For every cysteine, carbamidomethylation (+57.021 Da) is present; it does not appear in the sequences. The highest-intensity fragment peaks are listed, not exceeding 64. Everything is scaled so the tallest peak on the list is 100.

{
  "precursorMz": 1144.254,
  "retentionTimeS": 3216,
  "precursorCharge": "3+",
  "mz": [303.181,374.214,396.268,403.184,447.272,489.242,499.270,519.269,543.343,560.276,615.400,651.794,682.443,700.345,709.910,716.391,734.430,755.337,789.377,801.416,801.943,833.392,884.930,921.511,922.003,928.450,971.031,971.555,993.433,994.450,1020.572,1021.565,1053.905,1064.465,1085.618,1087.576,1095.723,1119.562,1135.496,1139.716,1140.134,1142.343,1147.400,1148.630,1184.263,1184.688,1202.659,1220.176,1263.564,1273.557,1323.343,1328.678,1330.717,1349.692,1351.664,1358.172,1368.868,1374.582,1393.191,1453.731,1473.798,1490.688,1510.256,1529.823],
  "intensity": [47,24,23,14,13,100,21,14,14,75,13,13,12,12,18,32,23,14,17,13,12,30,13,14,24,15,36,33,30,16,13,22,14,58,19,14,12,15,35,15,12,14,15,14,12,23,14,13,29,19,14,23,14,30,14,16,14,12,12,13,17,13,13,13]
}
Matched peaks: 303.181 y3 | 374.214 y4 | 489.242 y5 | 560.276 y6 | 833.392 y8 | 993.433 y9 | 1064.465 y10 | 1135.496 y11 | 1263.564 y12 | 1490.688 y14 | 1529.823 b15 | 1374.582 y13-NH3 | 716.391 b7-H2O
Proposed sequence: LISVFSSPQELGASLAQLVVQQAACCLADAGAR
How sure: 0.90
PTMs: only the fixed ones
Formula: C147H244N42O48S2
Monoisotopic mass: 3429.7385 Da
Bonds covered: 11 of 32
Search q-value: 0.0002

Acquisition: The biological material was derived from Ovis aries. Cleaved with trypsin. Analysis was carried out on timsTOF Pro.